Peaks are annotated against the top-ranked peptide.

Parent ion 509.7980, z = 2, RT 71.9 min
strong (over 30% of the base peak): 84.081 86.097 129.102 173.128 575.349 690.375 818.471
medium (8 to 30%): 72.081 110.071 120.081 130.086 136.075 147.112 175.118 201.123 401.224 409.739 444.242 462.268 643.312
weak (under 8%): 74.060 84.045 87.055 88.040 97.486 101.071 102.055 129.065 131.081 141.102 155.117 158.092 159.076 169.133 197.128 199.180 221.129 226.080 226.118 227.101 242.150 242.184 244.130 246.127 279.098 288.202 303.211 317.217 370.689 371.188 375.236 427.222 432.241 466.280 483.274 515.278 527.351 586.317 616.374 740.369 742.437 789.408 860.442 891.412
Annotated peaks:
- 175.118: y1
- 288.202: y2
- 375.236: y3
- 462.268: y4
- 575.349: y5
- 690.375: y6
- 818.471: y7
- 409.739: y7(2+)
- 466.280: y8(2+)
- 201.123: b2
- 444.242: b4
- 158.092: y1-NH3
- 401.224: y7-NH3(2+)
- 427.222: b4-NH3
- 173.128: a2
- 242.184: internal LK
- 244.130: internal KD
- 84.081: immonium K-NH3
- 86.097: immonium L/I
- 88.040: immonium D
Peptide: SLKDLSSLR [99%]
PTMs: none
Chemical formula: C43H79N13O15
Precursor error: -0.4 ppm
Share of listed intensity explained: 58%
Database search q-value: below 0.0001
Species: Saccharomyces cerevisiae
Precursor neutral mass: 1017.581 Da
Stretches of unproven order: none

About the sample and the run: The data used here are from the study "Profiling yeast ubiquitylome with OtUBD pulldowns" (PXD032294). This sample is of Saccharomyces cerevisiae origin. Recorded for this sample: material: whole cell lysate, affinity pulldown eluate; medium: YPD; time: mid-exponential phase. Proteolysis: trypsin. Acquisition was done on Q Exactive.